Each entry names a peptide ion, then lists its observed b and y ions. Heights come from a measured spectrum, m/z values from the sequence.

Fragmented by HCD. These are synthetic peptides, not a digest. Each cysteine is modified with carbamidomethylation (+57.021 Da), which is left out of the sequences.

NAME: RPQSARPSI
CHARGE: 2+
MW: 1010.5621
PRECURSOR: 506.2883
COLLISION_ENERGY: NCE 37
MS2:
	132.102|8 <y1>
	219.134|15 <y2>
	254.161|15 <b2>
	316.187|41 <y3>
	348.699|73 <b6++>
	382.220|8 <b3>
	397.225|8 <b7++>
	428.238|24 <y8++>
	440.741|44 <b8++>
	469.252|13 <b4>
	472.288|3 <y4>
	540.289|39 <b5>
	543.325|6 <y5>
	630.357|23 <y6>
	696.390|5 <b6>
	758.416|27 <y7>
	855.468|100 <y8>

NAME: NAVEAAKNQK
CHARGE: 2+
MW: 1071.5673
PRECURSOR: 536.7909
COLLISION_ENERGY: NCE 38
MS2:
	147.113|52 <y1>
	186.087|100 <b2>
	275.171|7 <y2>
	285.156|54 <b3>
	389.214|46 <y3>
	444.251|8 <y8++>
	479.769|7 <y9++>
	517.309|22 <y4>
	588.346|32 <y5>
	659.383|45 <y6>
	788.426|64 <y7>
	798.410|12 <b8>
	887.495|30 <y8>

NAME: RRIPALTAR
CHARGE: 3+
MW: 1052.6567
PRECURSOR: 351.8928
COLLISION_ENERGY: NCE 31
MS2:
	157.108|40 <b2++>
	175.119|100 <y1>
	213.650|5 <b3++>
	230.648|2 <y4++>
	246.156|20 <y2>
	262.177|3 <b4++>
	297.695|12 <b5++>
	313.210|10 <b2>
	314.692|15 <y6++>
	347.204|93 <y3>
	354.237|20 <b6++>
	371.235|4 <y7++>
	404.761|37 <b7++>
	440.280|20 <b8++>
	449.285|36 <y8++>
	460.288|83 <y4>
	531.325|41 <y5>
	628.378|41 <y6>
	741.462|5 <y7>

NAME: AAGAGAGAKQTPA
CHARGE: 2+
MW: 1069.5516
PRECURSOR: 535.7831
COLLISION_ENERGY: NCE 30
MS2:
	143.081|22 <b2>
	187.108|100 <y2>
	200.103|18 <b3>
	271.140|21 <b4>
	288.155|8 <y3>
	328.162|20 <b5>
	399.199|10 <b6>
	442.733|3 <b11++>
	491.259|2 <b12++>
	527.257|44 <b8>
	672.367|10 <y7>
	783.411|9 <b10>
	800.426|8 <y9>
	884.458|30 <b11>
	928.485|6 <y11>

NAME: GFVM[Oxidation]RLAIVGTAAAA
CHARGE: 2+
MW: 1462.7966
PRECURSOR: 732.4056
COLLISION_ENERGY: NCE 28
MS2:
	161.092|50 <y2>
	205.097|17 <b2>
	232.129|37 <y3>
	452.757|20 <b8++>
	502.292|53 <b9++>
	530.802|27 <b10++>
	560.304|50 <y7>
	581.326|73 <b11++>
	616.845|60 <b12++>
	652.363|73 <b13++>
	687.882|57 <b14++>
	791.423|50 <b7>
	904.507|100 <b8>
	1003.576|83 <b9>
	1060.597|37 <b10>
	1161.645|30 <b11>
	1232.682|27 <b12>
	1303.719|20 <b13>

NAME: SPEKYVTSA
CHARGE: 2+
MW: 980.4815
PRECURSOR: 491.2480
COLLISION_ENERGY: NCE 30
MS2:
	177.087|100 <y2>
	185.092|25 <b2>
	278.135|20 <y3>
	314.135|8 <b3>
	403.208|13 <b7++>
	442.230|11 <b4>
	446.724|7 <b8++>
	447.732|73 <y8++>
	605.293|20 <b5>
	668.361|9 <y6>
	704.361|36 <b6>
	797.404|20 <y7>
	805.409|33 <b7>
	892.441|5 <b8>
	894.457|5 <y8>